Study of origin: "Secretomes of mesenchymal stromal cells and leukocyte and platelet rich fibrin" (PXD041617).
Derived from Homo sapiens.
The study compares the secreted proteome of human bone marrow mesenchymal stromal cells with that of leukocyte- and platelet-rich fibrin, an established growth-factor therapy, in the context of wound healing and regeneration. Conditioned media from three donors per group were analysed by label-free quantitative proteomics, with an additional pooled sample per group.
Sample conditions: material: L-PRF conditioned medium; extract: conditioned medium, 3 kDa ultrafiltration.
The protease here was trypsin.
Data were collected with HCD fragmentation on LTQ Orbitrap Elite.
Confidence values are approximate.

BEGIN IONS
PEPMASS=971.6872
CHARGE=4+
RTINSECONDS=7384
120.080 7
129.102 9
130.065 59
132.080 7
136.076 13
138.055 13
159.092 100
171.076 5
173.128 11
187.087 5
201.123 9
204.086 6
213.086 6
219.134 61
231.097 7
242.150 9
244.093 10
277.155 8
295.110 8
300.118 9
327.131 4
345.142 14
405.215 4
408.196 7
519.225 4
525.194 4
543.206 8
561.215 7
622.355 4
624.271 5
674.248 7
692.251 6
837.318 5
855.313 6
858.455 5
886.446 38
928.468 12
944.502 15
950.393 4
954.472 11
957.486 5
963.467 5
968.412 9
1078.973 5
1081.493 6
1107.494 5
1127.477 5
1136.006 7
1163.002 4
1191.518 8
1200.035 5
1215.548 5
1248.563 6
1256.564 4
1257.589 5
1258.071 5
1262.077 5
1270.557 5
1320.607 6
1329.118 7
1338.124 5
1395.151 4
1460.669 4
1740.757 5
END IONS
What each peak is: 219.134 y2, 405.215 y3, 244.093 b3, 345.142 b4, 561.215 b6, 692.251 b7, 855.313 b8, 968.412 b9, 1081.493 b10, 201.123 y2-H2O, 1136.006 y19-H2O++, 1329.118 y23-H2O++, 327.131 b4-H2O, 543.206 b6-H2O, 674.248 b7-H2O, 837.318 b8-H2O, 950.393 b9-H2O, 1191.518 b11-H2O, 213.086 int PD, 231.097 int ET, 242.150 int IQ, 277.155 int YL, 295.110 int MY, 300.118 int PDS, 408.196 int MYL, 136.076 immonium Y, 159.092 immonium W
Best candidate: GGETSEMYLIQPDSSVKPYRVYC[Carbamidomethyl]DMNTENGGWTV
Confidence: 0.90
Chemical formula: C167H251N43O58S3
Calculated monoisotopic mass: 3882.7175 Da
Matched intensity: 53%
Bonds covered: 9 of 33
From protein: Fibrinogen beta chain (FGB, P02675)
Specificity: one end was not made by the enzyme
Order taken from the database: G1-E3, S5-E6, Q11-G31, T33-V34